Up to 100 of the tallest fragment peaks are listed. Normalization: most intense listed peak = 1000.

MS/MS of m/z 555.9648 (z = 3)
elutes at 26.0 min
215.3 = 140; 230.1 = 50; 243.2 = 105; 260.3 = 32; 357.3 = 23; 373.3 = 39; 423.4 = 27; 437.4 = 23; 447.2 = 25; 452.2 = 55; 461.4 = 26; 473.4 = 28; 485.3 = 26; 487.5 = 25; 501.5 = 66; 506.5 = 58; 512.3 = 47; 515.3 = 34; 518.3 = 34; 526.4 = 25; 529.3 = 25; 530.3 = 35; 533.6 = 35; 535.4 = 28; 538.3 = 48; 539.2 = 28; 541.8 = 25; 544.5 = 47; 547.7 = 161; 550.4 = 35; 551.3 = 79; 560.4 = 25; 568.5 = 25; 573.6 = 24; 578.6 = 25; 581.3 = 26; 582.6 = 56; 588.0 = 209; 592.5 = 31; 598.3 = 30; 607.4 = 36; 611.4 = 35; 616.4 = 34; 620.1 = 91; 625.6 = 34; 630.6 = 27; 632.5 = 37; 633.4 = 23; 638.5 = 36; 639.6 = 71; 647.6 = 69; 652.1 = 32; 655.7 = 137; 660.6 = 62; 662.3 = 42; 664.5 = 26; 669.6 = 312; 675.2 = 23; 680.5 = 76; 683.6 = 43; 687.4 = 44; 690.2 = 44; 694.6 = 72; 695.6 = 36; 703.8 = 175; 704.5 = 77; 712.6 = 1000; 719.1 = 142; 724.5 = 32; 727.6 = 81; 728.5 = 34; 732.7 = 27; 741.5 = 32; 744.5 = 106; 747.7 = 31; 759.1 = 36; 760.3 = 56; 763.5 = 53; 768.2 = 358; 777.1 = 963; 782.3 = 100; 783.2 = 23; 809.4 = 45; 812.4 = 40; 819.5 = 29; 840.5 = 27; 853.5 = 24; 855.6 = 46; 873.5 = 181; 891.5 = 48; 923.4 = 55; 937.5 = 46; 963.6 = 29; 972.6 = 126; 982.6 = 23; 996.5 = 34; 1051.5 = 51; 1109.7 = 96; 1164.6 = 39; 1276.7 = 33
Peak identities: 215.3 a2, 243.2 b2, 260.3 y2, 357.3 b3, 373.3 y3, 501.5 y4, 616.4 y5, 620.1 y11++, 655.7 y12++, 669.6 y6-H2O, 687.4 y6, 703.8 b13++ or y13-H2O++, 712.6 y13++, 727.6 y7-NH3, 728.5 y7-NH3 13C, 744.5 y7, 768.2 y14-H2O++, 777.1 y14++, 873.5 y8, 972.6 y9, 1109.7 y10
Plausible peptides: {"IENAEHVEGADKLLK": "confident"}
Mods: none
Error: -0.5 ppm
Share of listed intensity explained: 54%
Backbone bonds with an ion: 13 of 14
Measured neutral mass: 1664.873 Da

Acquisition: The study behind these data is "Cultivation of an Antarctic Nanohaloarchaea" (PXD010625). Protease: trypsin. The measurements were made on Orbitrap Fusion Lumos. Expect fragment mass errors of up to 0.5 m/z.